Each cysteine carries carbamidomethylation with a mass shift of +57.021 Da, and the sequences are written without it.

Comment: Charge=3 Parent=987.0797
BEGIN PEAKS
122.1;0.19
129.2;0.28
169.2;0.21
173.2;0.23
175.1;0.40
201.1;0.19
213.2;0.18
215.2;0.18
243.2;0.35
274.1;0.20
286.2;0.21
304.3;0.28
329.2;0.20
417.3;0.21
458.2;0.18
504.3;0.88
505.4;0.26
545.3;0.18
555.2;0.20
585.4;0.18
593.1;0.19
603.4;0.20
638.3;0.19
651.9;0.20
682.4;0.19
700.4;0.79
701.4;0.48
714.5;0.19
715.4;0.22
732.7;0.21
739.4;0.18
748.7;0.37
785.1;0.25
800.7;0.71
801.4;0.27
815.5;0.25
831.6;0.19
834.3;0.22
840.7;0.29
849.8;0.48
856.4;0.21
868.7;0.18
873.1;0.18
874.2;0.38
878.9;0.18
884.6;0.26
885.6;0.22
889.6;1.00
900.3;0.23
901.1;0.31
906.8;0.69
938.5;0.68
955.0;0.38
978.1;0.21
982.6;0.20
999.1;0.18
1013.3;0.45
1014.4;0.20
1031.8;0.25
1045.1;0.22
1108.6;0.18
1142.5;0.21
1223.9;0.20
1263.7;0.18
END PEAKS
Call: TALETESQDSAEPSGSEEES[Phospho]DPVSLER, very strong, 98%
Mods: phosphorylation on S20 | Elemental formula: C115H184N31O58P | Monoisotopic mass: 2958.2139 Da | Precursor mass error: +1.1 ppm | Taxon: Homo sapiens | Precursor neutral mass: 2958.217 Da | Residues the ladder does not order: T1-A2, E4-E12, P13-E19
Identified fragments: 504.3 -> y4, 700.4 -> y6, 800.7 -> y14++ or y15-H3PO4++, 849.8 -> y15++, 175.1 -> y1, 304.3 -> y2, 505.4 -> y4 13C, 884.6 -> y8-H3PO4, 815.5 -> y7, 173.2 -> b2, 286.2 -> b3, 417.3 -> y3, 1142.5 -> y10-H3PO4, 982.6 -> y8, 603.4 -> y5

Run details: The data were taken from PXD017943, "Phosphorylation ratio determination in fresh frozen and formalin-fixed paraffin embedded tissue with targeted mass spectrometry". This sample is of Homo sapiens origin. The sample: material: formalin-fixed paraffin-embedded brain tissue; clinical group: glioblastoma multiforme. Measurements were performed with Orbitrap Fusion Lumos as the instrument. Fragment masses are of low resolution, good to about 0.5 m/z.